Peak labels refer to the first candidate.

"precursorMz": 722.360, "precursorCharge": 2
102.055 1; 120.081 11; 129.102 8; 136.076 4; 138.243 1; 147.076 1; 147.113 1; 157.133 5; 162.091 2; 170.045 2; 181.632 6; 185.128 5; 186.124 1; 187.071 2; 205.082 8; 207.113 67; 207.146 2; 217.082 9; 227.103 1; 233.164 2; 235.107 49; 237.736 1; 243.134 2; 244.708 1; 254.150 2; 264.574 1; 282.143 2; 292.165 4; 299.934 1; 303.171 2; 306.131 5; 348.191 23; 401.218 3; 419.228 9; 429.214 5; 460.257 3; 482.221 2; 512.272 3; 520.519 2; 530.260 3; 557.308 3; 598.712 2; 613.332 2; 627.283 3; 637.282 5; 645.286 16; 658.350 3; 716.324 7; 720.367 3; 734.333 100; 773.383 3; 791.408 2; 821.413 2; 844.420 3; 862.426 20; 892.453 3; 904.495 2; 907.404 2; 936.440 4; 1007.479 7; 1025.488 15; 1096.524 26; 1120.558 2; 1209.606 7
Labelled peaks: y2 +DA (205.082), y3 +T (306.131), y6 +PSF (637.282), y7 +P (734.333), y8 +K (862.426), y9 +Y (1025.488), y10 +A (1096.524), y11 +I (1209.606), b2 +SF (235.107), b3 +I (348.191), b4 +A (419.228), b8 (904.495), y2-H2O (187.071), y7-H2O (716.324), y8-H2O (844.420), y9-H2O (1007.479), b4-H2O (401.218), a2 (207.113), internal IA-CO (157.133), internal IA (185.128), internal TD (217.082), internal PPS (282.143), internal YK (292.165), internal PPSF (429.214), internal AYKP (460.257), internal PPSFT (530.260), internal PPSFTD (645.286), imm F (120.081), imm Y (136.076)
Candidate: SFIAYKPPSFTDA (prob. 99%)
Mods: none
Intensity explained: 84%
Bonds covered: 9 of 12
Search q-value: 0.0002
Measured neutral mass: 1442.705 Da
Order not shown by the fragments: S1-F2, S9-F10, D12-A13

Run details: Origin (species): Arabidopsis thaliana. Recorded for this sample: genotype: DCS2 overexpression (YFP tag); treatment: immunoprecipitation bait DCS2 (YFP tag). Proteins were digested with trypsin. Fragmentation: HCD; instrument: Orbitrap Fusion.